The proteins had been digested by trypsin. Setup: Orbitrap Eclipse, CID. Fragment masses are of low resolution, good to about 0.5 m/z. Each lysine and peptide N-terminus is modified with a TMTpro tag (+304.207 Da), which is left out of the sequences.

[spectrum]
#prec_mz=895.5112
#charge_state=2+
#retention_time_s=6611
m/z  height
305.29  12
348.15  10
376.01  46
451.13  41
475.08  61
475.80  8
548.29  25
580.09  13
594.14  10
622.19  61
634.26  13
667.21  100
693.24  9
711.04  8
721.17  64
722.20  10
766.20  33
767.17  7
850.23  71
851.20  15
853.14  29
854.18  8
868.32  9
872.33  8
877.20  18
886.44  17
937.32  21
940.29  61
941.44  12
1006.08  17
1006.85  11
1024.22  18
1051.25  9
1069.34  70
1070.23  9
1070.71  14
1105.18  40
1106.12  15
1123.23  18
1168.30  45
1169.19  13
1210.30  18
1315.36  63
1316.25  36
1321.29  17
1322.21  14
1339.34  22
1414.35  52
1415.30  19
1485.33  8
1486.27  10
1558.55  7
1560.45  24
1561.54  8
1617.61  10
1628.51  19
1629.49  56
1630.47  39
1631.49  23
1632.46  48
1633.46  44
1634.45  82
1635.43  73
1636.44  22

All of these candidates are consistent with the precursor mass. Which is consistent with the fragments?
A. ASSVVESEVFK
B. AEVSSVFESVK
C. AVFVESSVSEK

(C)
b and y ions that find a matching peak: 5 for A, 8 for B and 20 for C.

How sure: firm, 99%
Matched peaks: [(451.13, "y1"), (580.09, "y2"), (667.21, "y3"), (766.20, "y4"), (853.14, "y5"), (940.29, "y6"), (1069.34, "y7"), (1168.30, "y8"), (1315.36, "y9"), (1414.35, "y10"), (376.01, "b1"), (475.08, "b2"), (622.19, "b3"), (721.17, "b4"), (850.23, "b5"), (937.32, "b6"), (1024.22, "b7"), (1210.30, "b9"), (1339.34, "b10"), (1051.25, "y7-H2O"), (348.15, "a1"), (594.14, "a3"), (693.24, "a4"), (886.44, "p-H2O(2+)"), (722.20, "b4 isotope"), (767.17, "y4 isotope"), (851.20, "b5 isotope"), (854.18, "y5 isotope"), (941.44, "y6 isotope"), (1070.23, "y7 isotope"), (1169.19, "y8 isotope"), (1316.25, "y9 isotope"), (1415.30, "y10 isotope")]